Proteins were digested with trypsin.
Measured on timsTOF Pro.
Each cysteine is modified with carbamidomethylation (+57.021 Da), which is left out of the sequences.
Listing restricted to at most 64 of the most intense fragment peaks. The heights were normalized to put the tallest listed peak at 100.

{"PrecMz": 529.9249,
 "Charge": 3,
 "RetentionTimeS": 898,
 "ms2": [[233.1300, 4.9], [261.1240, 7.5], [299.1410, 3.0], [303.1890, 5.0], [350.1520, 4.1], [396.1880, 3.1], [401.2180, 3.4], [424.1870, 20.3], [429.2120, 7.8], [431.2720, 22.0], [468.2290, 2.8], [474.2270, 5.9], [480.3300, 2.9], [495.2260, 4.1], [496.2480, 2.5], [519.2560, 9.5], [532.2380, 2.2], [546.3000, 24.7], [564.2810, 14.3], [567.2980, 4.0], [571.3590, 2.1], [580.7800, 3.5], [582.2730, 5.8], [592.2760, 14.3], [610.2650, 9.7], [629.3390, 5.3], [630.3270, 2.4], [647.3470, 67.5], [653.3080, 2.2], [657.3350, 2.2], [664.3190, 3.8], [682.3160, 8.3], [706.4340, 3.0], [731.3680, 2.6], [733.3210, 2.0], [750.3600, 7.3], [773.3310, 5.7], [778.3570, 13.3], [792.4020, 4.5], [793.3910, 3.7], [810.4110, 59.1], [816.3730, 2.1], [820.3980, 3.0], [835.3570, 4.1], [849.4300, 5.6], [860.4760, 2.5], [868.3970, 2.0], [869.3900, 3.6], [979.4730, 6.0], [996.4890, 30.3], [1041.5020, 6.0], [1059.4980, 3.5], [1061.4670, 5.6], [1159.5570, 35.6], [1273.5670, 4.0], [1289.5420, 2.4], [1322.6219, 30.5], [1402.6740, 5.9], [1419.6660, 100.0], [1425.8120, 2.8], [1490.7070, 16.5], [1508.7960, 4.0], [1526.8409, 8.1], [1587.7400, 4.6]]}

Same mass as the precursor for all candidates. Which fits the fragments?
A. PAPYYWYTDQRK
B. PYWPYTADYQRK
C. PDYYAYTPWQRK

A
Matched b and y ions by option: 12 for A, 4 for B and 2 for C.

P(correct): 0.99
Interpreted peaks:
- internal-PY-CO, 233.1300
- internal-PY, 261.1240
- internal-YW, 350.1520
- a4+, 401.2180
- internal-PYY, 424.1870
- b4+, 429.2120
- y3+, 431.2720
- internal-APYY, 495.2260
- y4+, 546.3000
- a5+, 564.2810
- b5+, 592.2760
- internal-PYYW, 610.2650
- y5-H2O+, 629.3390
- y5-NH3+, 630.3270
- y5+, 647.3470
- a6+, 750.3600
- internal-PYYWY, 773.3310
- b6+, 778.3570
- y6-H2O+, 792.4020
- y6-NH3+, 793.3910
- y6+, 810.4110
- y7+, 996.4890
- y8+, 1159.5570
- y9+, 1322.6219
- y10+, 1419.6660
- y11+, 1490.7070